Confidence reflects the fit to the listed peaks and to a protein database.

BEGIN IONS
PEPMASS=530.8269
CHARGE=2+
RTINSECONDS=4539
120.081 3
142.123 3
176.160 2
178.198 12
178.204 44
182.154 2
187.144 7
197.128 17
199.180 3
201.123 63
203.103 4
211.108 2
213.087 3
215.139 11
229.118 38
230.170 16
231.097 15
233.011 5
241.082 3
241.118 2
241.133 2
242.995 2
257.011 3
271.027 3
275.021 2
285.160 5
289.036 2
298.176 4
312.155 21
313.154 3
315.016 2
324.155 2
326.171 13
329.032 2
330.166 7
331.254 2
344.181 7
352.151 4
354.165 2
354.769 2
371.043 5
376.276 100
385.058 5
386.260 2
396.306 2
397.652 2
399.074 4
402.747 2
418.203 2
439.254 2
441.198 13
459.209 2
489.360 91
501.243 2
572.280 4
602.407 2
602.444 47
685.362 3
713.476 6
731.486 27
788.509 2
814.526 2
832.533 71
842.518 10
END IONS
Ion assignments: 203.103 is a2, 213.087 is b2-H2O, 230.170 is cleaved tag, 231.097 is b2, 326.171 is b3-H2O, 344.181 is b3, 376.276 is y1, 439.254 is b4-H2O, 489.360 is y2
Peptide: [Acetyl]-STLLDIK[TMT6plex]
Certainty: more likely than not, 80%
Runners-up: [Acetyl]-STLDLIK[TMT6plex] [less likely, 15%]

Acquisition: organism=Mus musculus. Conditions of this sample: run type: fraction series; material: liver; genotype: Hlcs floxed; time: 24 h fasted; tmt mix: eGFP-injected control and iCre-injected Hlcs liver knockout; fraction: 15. Digestion enzyme: trypsin. Precursors were fragmented using HCD; instrument: Orbitrap Fusion Lumos.